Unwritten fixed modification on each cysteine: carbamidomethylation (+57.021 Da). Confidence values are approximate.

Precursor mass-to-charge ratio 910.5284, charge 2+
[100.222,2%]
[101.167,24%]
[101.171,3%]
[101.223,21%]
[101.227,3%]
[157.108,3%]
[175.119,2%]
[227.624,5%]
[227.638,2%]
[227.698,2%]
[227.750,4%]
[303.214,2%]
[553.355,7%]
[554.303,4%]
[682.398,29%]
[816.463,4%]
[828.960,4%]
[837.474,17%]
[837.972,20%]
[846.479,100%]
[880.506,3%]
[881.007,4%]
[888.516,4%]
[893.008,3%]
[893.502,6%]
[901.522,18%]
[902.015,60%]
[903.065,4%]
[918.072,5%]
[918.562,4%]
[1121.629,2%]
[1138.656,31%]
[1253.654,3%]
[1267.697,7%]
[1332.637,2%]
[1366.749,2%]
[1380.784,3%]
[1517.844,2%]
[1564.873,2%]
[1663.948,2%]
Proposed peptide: RVVVITQNIDELHRK
Match confidence: confident, 99%
Mods: none | Backbone bonds with an ion: 9 of 14 | Protein: NAD-dependent protein deacylase sirtuin-5, mitochondrial (SIRT5, Q9NXA8) | Protein's organism: Homo sapiens | Precursor neutral mass: 1819.042 Da
Fragment annotation: {"y2": 303.214, "y4": 553.355, "y5": 682.398, "b14-NH3^2": 828.960, "b14^2": 837.474, "b14^2 iso1": 837.972, "precursor-H2O^2": 901.522, "precursor-NH3^2": 902.015, "b10-NH3": 1121.629, "b10": 1138.656, "y10": 1253.654, "b11": 1267.697, "y11": 1366.749, "b12": 1380.784, "b13": 1517.844, "y13": 1564.873, "y14": 1663.948}

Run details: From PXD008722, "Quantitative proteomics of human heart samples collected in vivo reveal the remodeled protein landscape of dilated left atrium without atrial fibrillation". Biological source: Homo sapiens. Deep label-free proteomics of cardiac biopsies taken during mitral valve surgery from patients with mitral valve regurgitation and dilated left atrium but no atrial fibrillation, comparing right atrium, left atrium and left ventricle. These runs cover only right atrial biopsies from three individuals, each pre-fractionated into 12 high-pH fractions. Sample details: material: right atrium biopsy; clinical group: mitral valve regurgitation; fraction: 9. The digesting enzyme was trypsin. The peptide ions were fragmented by HCD; the mass spectrometer was Q Exactive.